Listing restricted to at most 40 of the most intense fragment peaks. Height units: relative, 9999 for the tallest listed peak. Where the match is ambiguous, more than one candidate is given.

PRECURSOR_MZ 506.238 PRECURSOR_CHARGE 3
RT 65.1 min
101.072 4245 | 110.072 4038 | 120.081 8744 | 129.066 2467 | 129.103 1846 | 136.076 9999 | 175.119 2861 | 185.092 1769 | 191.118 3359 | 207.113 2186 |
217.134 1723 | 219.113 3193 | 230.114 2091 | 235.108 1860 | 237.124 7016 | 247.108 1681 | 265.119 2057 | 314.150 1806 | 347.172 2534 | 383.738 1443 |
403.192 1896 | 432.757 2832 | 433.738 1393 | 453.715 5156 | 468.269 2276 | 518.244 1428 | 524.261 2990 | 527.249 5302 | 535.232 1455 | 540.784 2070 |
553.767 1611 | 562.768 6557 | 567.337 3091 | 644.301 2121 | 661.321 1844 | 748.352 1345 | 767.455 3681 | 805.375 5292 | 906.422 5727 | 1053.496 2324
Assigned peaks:
y1+ +R 175.119
y3+ +YW 524.261
y4+ +H 661.321
y5+ +S 748.352
y6+ +G 805.375
y6++ 403.192
y7+ +T 906.422
y7++ 453.715
y8+ +F 1053.496
y8++ 527.249
y9++ +A 562.768
y10++ +Y 644.301
b2+ +GA 129.066
b3+ +T 230.114
y8-H2O++ 518.244
y9-H2O++ 553.767
a2+ 101.072
AF-CO internal 191.118
YA-CO internal 207.113
AF internal 219.113
YA internal 235.108
TY-CO internal 237.124
TY-H2O internal 247.108
TY internal 265.119
imm(H) 110.072
imm(F) 120.081
imm(Y) 136.076
Call: GATYAFTGSHYWR
Conf.: 0.99
Calculated mass: 1515.6895 Da
Explained intensity: 78%
Bonds covered: 10 of 12
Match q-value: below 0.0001
Protein: Hemopexin (Hpx, Q91X72)
Measured neutral mass: 1515.692 Da

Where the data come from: The biological source of the sample is Mus musculus. Experimental condition: genotype: wild type; health: healthy. The proteins underwent trypsin digestion. Measured on Q Exactive HF-X (HCD).